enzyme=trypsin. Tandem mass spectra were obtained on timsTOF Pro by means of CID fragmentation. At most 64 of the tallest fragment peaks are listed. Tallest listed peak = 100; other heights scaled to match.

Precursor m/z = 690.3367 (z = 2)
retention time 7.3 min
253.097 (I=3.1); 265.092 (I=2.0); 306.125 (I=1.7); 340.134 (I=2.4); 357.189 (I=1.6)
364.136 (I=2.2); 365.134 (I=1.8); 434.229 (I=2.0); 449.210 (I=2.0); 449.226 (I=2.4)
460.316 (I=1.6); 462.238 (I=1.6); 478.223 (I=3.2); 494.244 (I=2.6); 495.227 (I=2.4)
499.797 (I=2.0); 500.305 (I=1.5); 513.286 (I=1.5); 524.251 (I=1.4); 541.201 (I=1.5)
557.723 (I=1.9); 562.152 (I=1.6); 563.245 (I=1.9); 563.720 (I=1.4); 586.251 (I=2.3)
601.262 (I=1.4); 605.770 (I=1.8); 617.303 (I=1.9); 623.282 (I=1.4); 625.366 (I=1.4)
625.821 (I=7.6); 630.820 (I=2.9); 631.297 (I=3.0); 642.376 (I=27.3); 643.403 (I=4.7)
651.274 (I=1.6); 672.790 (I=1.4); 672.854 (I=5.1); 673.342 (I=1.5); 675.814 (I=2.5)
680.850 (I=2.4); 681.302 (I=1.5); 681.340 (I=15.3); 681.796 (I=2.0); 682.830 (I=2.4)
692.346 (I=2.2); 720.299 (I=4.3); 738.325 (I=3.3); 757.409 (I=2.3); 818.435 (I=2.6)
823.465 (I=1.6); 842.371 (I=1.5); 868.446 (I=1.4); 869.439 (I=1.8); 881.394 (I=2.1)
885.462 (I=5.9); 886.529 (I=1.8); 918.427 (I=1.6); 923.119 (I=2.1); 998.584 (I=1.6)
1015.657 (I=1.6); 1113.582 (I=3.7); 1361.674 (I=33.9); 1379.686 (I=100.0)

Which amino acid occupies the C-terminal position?
Arginine (R).

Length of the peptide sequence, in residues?
Residue count: 11.

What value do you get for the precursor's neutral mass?
1378.659 Da [(m/z − 1.00728) × 2].

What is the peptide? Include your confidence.
EHDLQDPQNKR
Posterior probability: 0.99

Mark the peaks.
642.38 = y5, 757.41 = y6 +D, 885.46 = y7 +Q, 1113.58 = y9 +DL, 625.82 = y10²⁺ +H, 495.23 = b4, 623.28 = b5 +Q, 738.33 = b6 +D, 868.45 = y7-NH3, 434.23 = y7-H2O²⁺, 617.30 = y10-NH3²⁺, 364.14 = b3-H2O, 720.30 = b6-H2O, 681.34 = parent-H2O²⁺, 1379.69 = parent, 494.24 = int HDLQ

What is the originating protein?
(thale cress) hypothetical protein (At4g34290, A0A178UX40), residues 102 to 112; it is shared, with other genes numbering 6.

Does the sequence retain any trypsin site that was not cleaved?
1, C-terminal to K10.